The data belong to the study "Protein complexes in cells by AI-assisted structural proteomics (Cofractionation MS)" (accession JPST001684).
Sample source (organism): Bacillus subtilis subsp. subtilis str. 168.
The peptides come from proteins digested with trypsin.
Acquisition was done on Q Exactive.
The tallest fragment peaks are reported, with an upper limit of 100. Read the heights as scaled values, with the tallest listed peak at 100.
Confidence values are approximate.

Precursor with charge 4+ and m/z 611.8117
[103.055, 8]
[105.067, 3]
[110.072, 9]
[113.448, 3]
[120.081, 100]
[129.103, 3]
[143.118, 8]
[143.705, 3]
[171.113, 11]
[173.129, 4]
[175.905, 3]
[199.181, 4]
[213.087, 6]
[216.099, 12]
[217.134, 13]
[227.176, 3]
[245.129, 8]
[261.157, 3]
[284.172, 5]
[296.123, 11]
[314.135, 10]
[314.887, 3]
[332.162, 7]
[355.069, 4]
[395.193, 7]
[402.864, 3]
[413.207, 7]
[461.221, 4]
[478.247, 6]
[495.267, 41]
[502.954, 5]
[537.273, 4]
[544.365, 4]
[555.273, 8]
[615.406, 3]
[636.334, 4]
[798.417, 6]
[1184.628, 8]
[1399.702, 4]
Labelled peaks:
m/z 284.172: y2 +HK
m/z 495.267: y4 +PN
m/z 798.417: y6 +W[Trp->Kynurenin]L
m/z 1184.628: y10
m/z 1399.702: y12 +SQ
m/z 171.113: b2 +VA
m/z 555.273: b6
m/z 129.103: y1-18
m/z 478.247: y4-17
m/z 537.273: b6-18
m/z 636.334: b7-18
m/z 143.118: a2
m/z 213.087: internal-PD
m/z 216.099: internal-SQ
m/z 217.134: internal-FP-28
m/z 245.129: internal-FP
m/z 296.123: internal-PDT-18
m/z 314.135: internal-PDT
m/z 332.162: internal-PFS
m/z 110.072: imm H
m/z 120.081: imm F
Leading candidate: VAAPDTVFPFSQAESVW[Trp->Kynurenin]LPNHK (tentative)